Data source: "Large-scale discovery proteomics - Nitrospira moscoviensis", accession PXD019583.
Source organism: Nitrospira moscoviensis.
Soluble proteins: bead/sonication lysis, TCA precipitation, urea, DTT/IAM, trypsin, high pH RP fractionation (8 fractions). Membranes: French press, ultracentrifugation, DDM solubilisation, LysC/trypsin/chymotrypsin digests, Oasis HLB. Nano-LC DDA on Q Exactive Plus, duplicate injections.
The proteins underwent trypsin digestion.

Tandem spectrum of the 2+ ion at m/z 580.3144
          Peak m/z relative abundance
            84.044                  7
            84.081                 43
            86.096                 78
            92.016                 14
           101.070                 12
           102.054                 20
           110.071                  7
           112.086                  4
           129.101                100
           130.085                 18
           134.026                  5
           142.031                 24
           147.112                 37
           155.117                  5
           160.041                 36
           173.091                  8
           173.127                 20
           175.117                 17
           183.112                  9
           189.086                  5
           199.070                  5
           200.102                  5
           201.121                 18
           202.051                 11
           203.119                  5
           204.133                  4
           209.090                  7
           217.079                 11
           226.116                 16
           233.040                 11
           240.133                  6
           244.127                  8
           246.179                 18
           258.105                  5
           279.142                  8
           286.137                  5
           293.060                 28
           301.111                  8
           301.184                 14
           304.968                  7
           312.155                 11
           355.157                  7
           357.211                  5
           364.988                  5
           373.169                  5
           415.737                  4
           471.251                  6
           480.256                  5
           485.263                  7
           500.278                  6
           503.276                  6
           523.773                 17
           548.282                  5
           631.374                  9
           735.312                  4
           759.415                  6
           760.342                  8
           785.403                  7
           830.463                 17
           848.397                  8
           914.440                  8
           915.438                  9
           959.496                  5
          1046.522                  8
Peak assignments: y(1) +K (147.112); y(2) +V (246.179); y(4) +QE (503.276); y(5) +K (631.374); y(7) +AQ (830.463); y(7)++ (415.737); y(8) +E (959.496); y(8)++ (480.256); y(9) +S (1046.522); y(9)++ (523.773); b(2) +LS (201.121); b(7) (785.403); b(8) +E (914.440); y(1)-H2O (129.101); y(1)-NH3 (130.085); y(3)-H2O (357.211); y(4)-H2O (485.263); y(8)-H2O++ (471.251); b(2)-H2O (183.112); b(3)-H2O (312.155); a(2) (173.127); imm. E-H2O (84.044); imm. K-NH3 (84.081); imm. L/I (86.096); imm. Q (101.070); imm. E (102.054); b(8) M+1 (915.438)
Top hit: LSEAQKQEVK
Confidence: 0.99
Molecular formula: C49H86N14O18
Calculated mass: 1158.6245 Da
Mass error: -8.8 ppm
Intensity explained: 60%
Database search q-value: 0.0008
Protein match: Putative Ubiquinone/menaquinone biosynthesis methyltransferase UbiE (NITMOv2_4119, A0A0K2GHU6)
Residues: 246-255
Organism: Nitrospira moscoviensis
Measured neutral mass: 1158.614 Da